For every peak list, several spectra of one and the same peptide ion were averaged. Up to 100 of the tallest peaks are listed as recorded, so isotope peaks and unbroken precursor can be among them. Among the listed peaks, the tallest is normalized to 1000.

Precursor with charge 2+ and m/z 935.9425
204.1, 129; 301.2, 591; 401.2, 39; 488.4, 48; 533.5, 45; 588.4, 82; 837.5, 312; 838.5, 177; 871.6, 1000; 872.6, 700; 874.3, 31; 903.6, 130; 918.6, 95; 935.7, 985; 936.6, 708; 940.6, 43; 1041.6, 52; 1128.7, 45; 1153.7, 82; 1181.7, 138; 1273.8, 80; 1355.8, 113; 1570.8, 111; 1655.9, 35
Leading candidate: SQGQDSDIHITTTDAPGK - good
Mods: none
Elemental formula: C76H123N23O32
Calculated monoisotopic mass: 1869.8704 Da
Backbone bonds with an ion: 8 of 17
Fragment assignments: y3 (301.2), y9 (903.6), y2 (204.1), y13 (1355.8), b15 (1570.8), y11 (1153.7), y6 (588.4), a5 (488.4), a9 (940.6), b4 (401.2), y16 (1655.9)

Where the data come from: Species of origin: Zea mays. MS2 fragmentation method: HCD. Low-resolution MS/MS; allow 0.5 m/z on fragment masses.